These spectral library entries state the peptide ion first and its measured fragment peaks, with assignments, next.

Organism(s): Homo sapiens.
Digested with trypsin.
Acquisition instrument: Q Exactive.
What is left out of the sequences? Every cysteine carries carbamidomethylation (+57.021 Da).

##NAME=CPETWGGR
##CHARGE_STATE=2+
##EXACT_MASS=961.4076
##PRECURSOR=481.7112
m/z, Rel. Int., Ion
143.081, 4, 
147.112, 6, 
155.081, 8, 
175.119, 14, y1
201.123, 4, 
212.102, 4, 
213.069, 4, 
221.139, 7, 
226.118, 6, 
289.161, 11, y3
371.239, 7, 
387.133, 5, b3
433.222, 6, 
475.240, 16, y4
502.250, 4, 
527.294, 13, 
576.288, 21, y5
588.346, 19, 
603.333, 6, 
627.325, 11, 
655.850, 5, 
656.340, 4, 
687.314, 5, y6-H2O
689.357, 6, 
705.329, 24, y6
717.388, 8, 
769.351, 4, 
802.384, 25, y7
818.435, 4, 
819.436, 4, 
870.476, 13, 
880.499, 9, 
897.526, 100, 
944.396, 11, 
957.510, 26, 
961.524, 53, 
1028.549, 12, 
1099.585, 6, 
1156.605, 32, 
1214.492, 10, 
$$$$
Match confidence: 99%

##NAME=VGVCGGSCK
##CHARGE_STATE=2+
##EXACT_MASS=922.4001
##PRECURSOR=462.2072
m/z, Rel. Int., Ion
147.112, 2, y1
157.097, 9, b2
211.144, 3, 
232.111, 1, int. VC-CO
256.165, 2, b3
260.106, 2, int. VC
275.079, 2, int. CGG
289.133, 1, y2-H2O
290.116, 1, y2-NH3
307.142, 13, y2
317.127, 2, int. GVC
344.102, 3, 
359.026, 20, 
363.113, 1, 
394.174, 5, y3
429.088, 2, 
451.197, 8, y4
508.217, 46, y5
650.234, 2, y6-H2O
651.224, 7, y6-NH3
668.247, 100, y6
726.613, 1, 
767.319, 13, y7
804.315, 1, 
824.337, 53, y8
$$$$
Match confidence: 99%